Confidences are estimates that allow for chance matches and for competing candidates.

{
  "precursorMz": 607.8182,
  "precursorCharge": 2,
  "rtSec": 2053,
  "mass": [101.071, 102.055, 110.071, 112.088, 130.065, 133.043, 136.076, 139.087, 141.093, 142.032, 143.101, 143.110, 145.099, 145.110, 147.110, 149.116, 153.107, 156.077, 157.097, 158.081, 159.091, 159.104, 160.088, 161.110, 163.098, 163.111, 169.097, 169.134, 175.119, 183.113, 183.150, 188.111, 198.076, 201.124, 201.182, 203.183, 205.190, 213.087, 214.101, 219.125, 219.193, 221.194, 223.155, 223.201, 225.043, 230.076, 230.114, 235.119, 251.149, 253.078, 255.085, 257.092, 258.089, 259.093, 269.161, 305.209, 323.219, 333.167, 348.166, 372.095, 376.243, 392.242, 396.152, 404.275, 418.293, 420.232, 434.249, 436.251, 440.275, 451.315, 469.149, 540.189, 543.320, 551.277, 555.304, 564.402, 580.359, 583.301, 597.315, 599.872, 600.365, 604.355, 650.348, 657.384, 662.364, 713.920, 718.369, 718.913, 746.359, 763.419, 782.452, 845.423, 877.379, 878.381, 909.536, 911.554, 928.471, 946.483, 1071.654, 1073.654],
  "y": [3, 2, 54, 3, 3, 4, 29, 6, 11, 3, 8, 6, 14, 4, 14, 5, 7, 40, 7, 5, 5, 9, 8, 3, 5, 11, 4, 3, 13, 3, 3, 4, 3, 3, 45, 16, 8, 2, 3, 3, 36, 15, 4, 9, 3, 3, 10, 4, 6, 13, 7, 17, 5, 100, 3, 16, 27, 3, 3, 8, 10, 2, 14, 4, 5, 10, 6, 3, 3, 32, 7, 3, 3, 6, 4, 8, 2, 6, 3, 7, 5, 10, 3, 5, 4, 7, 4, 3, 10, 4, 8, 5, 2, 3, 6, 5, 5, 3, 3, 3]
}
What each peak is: 156.077 y1 | 269.161 y2 | 420.232 b1 | 583.301 b2 | 746.359 b3 | 845.423 b4 | 946.483 b5 | 251.149 y2-H2O | 928.471 b5-H2O | 392.242 a1 | 555.304 a2 | 718.369 a3 | 110.071 imm H | 136.076 imm Y | 305.209 intact tag
Interpretation: (itraq8)-DYYVTIH
Estimated confidence: likely, 70%

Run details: organism=Penaeus vannamei. Protease for the digest: trypsin. Data acquired on Q Exactive HF.